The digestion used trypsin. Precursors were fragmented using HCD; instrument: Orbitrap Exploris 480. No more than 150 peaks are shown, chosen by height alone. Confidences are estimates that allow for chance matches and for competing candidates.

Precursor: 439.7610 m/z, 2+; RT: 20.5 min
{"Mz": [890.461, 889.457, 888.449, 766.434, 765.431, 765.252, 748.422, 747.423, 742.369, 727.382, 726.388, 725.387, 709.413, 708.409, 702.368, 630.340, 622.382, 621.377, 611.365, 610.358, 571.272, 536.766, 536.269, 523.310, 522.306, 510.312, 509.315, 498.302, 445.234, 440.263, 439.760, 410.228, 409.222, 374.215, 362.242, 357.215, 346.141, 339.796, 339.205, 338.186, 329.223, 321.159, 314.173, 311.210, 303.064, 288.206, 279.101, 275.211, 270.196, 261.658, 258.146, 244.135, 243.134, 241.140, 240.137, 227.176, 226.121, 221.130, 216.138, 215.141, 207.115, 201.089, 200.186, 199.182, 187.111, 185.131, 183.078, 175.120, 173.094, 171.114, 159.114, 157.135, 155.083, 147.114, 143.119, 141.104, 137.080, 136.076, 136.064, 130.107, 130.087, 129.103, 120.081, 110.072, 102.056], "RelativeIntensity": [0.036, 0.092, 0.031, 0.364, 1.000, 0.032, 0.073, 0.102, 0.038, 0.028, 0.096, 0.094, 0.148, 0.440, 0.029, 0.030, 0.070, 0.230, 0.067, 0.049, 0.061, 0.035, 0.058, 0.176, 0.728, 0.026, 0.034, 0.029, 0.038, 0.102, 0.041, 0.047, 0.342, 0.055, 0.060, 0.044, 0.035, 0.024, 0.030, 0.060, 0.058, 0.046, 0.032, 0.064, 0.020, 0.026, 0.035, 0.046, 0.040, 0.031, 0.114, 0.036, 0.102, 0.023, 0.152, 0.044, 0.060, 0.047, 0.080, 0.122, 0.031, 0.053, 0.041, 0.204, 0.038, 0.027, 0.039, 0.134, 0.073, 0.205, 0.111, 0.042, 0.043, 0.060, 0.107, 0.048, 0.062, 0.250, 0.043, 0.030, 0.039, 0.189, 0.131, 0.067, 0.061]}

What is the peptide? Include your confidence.
LGSVLAYR, 0.99

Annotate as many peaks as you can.
765.431 [y(7)], 522.306 [y(4)], 708.409 [y(6)], 766.434 [y(7) iso1], 409.222 [y(3)], 136.076 [Imm-Y], 621.377 [y(5)], 171.114 [b(2)], 523.310 [y(4) iso1], 240.137 [b(3)-H2O], 709.413 [y(6) iso1], 175.120 [y(1)], 258.146 [b(3)], 159.114 [int(SV-CO)], 143.119 [a(2)], 747.423 [y(7)-H2O], 748.422 [y(7)-H2O iso1], 622.382 [y(5) iso1], 137.080 [Imm-Y iso1], 338.186 [y(2)], 329.223 [a(4)], 374.215 [y(7)-H2O^2], 410.228 [y(3) iso1], 321.159 [y(2)-NH3], 357.215 [b(4)], 157.135 [int(LA-CO)], 439.760 [p^2], 187.111 [int(SV)], 261.658 [y(4)^2], 339.205 [b(4)-H2O], 185.131 [int(LA)], 241.140 [b(3)-H2O iso1]
Further peaks fit a co-eluting peptide: ILEAYDTFSKK/3 at m/z 438.91, with 147.114 [y(1)], 227.176 [b(2)], 275.211 [y(2)], 362.242 [y(3)], 509.315 [y(4)], 610.358 [y(5)], 725.387 [y(6)], 888.449 [y(7)]